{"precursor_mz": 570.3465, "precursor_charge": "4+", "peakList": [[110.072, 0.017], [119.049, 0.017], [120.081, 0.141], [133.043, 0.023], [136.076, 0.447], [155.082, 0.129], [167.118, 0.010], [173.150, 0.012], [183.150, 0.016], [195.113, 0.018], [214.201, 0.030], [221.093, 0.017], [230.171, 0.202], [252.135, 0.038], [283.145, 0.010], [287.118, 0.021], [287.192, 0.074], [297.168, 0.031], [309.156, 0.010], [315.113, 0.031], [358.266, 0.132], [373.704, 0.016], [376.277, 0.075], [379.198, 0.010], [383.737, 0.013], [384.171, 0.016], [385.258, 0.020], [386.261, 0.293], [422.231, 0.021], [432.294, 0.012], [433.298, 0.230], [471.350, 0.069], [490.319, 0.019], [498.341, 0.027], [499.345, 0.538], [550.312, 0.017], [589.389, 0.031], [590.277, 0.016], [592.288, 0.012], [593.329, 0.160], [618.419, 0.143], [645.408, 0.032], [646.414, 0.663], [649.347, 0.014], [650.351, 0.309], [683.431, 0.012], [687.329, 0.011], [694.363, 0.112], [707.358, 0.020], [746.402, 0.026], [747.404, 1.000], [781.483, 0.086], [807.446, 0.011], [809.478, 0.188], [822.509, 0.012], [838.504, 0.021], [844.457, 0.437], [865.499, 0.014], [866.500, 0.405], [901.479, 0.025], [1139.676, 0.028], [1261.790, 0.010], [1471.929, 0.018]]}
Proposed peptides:
  (tmt)-YSVDIPLDK(tmt)TVVNK(tmt) (fairly confident, 90%)
Mods: a TMT 6/10/11-plex tag on the N-terminus, a TMT 6/10/11-plex tag on K9 and a TMT 6/10/11-plex tag on K14
Formula: C96[13C]12H179N20[15N]3O29
Precursor error: +0.7 ppm
Backbone bonds with an ion: 6 of 13
Protein match: Large ribosomal subunit protein eL27 (RPL27, P61353)
Measured neutral mass: 2277.357 Da
Stretches of unproven order: Y1-D4, P6-L7, D8-V11
Marked peaks:
376.28	y1
490.32	y2
589.39	y3
1261.79	y7
1471.93	y9
694.36	b4
807.45	b5
358.27	y1-H2O
136.08	Imm-Y
230.17	whole tag

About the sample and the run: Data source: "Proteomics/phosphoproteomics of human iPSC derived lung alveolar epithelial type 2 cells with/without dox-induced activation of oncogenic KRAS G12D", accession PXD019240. organism=Homo sapiens. Conditions of this sample: strain: iPSC line with NKX2-1 GFP and SFTPC tdTomato reporters; material: iPSC-derived alveolar epithelial type 2 cells; genotype: doxycycline-inducible KRAS G12D in AAVS1; extract: whole proteome; tmt mix: doxycycline vs vehicle. Protease for the digest: trypsin. Mass spectrometer used: Q Exactive HF-X. Note that fragments of known charge are reported as if singly charged.